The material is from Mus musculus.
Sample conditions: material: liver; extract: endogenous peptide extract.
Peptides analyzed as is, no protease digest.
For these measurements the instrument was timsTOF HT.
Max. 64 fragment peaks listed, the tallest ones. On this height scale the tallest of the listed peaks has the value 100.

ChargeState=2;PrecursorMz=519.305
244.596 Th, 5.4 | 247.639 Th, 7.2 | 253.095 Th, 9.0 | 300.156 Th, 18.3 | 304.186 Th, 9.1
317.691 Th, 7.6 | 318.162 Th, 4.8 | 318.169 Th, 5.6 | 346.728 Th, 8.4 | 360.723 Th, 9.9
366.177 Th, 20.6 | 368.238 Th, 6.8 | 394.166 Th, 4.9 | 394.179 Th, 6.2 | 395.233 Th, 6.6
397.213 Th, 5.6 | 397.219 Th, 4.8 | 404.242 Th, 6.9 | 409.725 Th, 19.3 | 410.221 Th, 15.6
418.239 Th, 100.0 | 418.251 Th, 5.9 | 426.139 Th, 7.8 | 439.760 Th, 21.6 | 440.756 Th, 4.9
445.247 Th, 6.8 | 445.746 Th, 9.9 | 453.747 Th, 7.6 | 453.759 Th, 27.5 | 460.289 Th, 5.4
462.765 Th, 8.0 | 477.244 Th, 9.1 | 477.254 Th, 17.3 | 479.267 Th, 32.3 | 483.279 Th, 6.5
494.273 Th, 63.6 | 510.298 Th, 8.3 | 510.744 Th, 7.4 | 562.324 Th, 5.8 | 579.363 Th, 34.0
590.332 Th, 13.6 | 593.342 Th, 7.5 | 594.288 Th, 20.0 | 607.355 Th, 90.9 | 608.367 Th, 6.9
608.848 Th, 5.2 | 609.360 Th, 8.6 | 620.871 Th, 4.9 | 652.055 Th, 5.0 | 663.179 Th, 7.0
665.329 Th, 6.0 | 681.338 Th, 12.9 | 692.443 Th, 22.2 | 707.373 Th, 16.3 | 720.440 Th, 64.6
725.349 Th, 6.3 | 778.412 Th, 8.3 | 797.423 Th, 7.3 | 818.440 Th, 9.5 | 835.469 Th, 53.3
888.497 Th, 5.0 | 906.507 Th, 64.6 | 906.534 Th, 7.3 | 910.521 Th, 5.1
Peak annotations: 318.169 (y3 +DAL), 494.273 (b4), 247.639 (b4^2), 607.355 (b5 +I), 304.186 (b5^2), 720.440 (b6 +L), 360.723 (b6^2), 835.469 (b7 +D), 418.239 (b7^2), 906.507 (b8 +A), 453.759 (b8^2), 300.156 (y3-H2O), 778.412 (y7-H2O), 477.244 (b4-NH3), 590.332 (b5-NH3), 818.440 (b7-NH3), 409.725 (b7-NH3^2), 888.497 (b8-H2O), 445.247 (b8-NH3^2), 579.363 (a5), 692.443 (a6), 510.298 (prec-H2O^2), 253.095 (int DH), 366.177 (int IDH)
Peptide: KIDHILDAL (confidence 0.95)
Formula: C47H80N12O14 | Explained intensity: 66% | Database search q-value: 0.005 | Protein match: Dolichyl-diphosphooligosaccharide--protein glycosyltransferase subunit 1 (Rpn1, Q91YQ5) | Species: Mus musculus | Residues whose order the peaks leave open: K1-H4